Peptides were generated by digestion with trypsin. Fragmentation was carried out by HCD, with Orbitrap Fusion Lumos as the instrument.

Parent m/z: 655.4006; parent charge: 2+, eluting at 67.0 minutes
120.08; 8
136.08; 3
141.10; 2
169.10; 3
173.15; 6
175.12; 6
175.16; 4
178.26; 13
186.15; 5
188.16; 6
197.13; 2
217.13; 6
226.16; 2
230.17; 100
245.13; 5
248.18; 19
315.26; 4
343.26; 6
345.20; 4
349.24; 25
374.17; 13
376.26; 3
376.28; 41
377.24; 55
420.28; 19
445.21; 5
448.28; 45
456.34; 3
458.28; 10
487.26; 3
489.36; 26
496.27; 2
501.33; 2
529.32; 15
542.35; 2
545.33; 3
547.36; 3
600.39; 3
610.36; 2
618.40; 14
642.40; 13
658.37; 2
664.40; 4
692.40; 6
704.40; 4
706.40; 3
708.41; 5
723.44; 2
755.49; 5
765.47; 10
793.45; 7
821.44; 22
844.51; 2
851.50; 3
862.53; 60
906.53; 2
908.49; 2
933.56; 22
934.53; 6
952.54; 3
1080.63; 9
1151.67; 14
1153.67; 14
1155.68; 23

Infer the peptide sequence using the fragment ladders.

For the precursor at m/z 655.4006 in charge state 2+, the neutral mass is 1308.787 Da.

y fragments, read from the C-terminus, starting with one water and one proton (19.018):
y1 376.28: +357.26 = K(+229.16)
y2 489.36: +113.08 = L/I
y3 618.40: +129.04 = E
y4 765.47: +147.07 = F
y5 862.53: +97.06 = P
y6 933.56: +71.03 = A
Last y ion to MH+: 376.23 = F with the terminal +229.16

b ladder, starting at 1.007 for a proton, read from the N-terminus:
b1 377.24: +376.23 = F with the terminal +229.16
b2 448.28: +71.04 = A
b3 545.33: +97.05 = P
b4 692.40: +147.07 = F
b5 821.44: +129.04 = E
b6 934.53: +113.09 = L/I
Beyond the last b ion, up to the whole peptide (MH+, less water): 357.25 = K(+229.16)

Answer: the peptide is (tmt)-FAPFEIK(tmt), with calculated mass 1308.785 Da. The masses do not tell L from I, so that choice is not read from the ladders.

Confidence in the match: 0.99
Peak annotations: 120.08 Imm-F, 141.10 AP-CO internal, 169.10 AP internal, 217.13 PF-CO internal, 230.17 whole tag, 245.13 PF internal, 349.24 a1, 374.17 PFE internal, 376.28 y1, 377.24 b1, 420.28 a2, 445.21 APFE internal, 448.28 b2, 458.28 y6-H2O 2+, 487.26 PFEI internal, 489.36 y2, 545.33 b3, 600.39 y3-H2O, 618.40 y3, 664.40 a4, 692.40 b4, 765.47 y4, 793.45 a5, 821.44 b5, 844.51 y5-H2O, 862.53 y5, 906.53 a6, 933.56 y6, 934.53 b6